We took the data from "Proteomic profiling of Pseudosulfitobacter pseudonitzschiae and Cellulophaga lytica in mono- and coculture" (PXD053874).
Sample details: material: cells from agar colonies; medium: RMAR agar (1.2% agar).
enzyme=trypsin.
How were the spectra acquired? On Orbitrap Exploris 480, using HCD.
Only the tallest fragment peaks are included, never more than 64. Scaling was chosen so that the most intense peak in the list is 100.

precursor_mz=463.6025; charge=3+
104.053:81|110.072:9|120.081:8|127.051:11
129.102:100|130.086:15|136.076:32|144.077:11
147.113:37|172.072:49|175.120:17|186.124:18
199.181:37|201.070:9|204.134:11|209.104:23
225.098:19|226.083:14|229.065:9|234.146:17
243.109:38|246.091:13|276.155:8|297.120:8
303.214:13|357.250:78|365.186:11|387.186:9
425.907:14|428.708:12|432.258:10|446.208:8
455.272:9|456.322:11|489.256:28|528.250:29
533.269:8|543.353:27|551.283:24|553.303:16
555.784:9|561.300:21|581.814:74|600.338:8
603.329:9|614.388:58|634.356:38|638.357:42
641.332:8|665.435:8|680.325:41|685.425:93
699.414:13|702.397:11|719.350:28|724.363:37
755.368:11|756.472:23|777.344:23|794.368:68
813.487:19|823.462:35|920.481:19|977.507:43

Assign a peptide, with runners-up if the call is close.
1) LLGKGPVYEEKR (prob. 99%)

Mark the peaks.
136.08 imm Y | 175.12 y1 | 199.18 a2 | 303.21 y2 | 387.19 internal EEK | 425.91 y11^3 | 432.26 y3 | 489.26 y8^2 | 553.30 y9^2 | 561.30 y4 | 581.81 y10^2 | 638.36 y11^2 | 665.44 b7 | 724.36 y5 | 920.48 y7 | 977.51 y8
Probably mixed in: NGAAASVPLK (2+, m/z 464.27): 147.11 y1 | 172.07 b2 | 243.11 b3 | 357.25 y3 | 456.32 y4 | 543.35 y5 | 614.39 y6 | 685.43 y7 | 813.49 y9